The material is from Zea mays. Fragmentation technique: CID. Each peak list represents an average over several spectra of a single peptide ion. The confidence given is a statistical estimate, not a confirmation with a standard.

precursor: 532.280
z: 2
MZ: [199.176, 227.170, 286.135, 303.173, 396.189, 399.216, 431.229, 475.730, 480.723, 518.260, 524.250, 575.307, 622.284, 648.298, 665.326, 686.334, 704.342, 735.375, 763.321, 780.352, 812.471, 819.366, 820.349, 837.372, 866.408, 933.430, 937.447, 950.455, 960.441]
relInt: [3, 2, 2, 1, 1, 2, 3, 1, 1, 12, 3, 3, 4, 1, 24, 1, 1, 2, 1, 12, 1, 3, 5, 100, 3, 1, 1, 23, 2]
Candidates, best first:
* LLGDFSQQR, 0.99
Chemical formula: C46H74N14O15
Theoretical neutral mass: 1062.5458 Da
Explained intensity: 89%
Ions assigned: 199.18 a2; 227.17 b2; 286.14 LGD internal; 303.17 y2; 399.22 b4; 431.23 y3; 475.73 y8++; 518.26 y4; 648.30 y5-NH3; 665.33 y5; 763.32 y6-NH3; 780.35 y6; 819.37 y7-H2O; 820.35 y7-NH3; 837.37 y7; 933.43 y8-NH3; 950.46 y8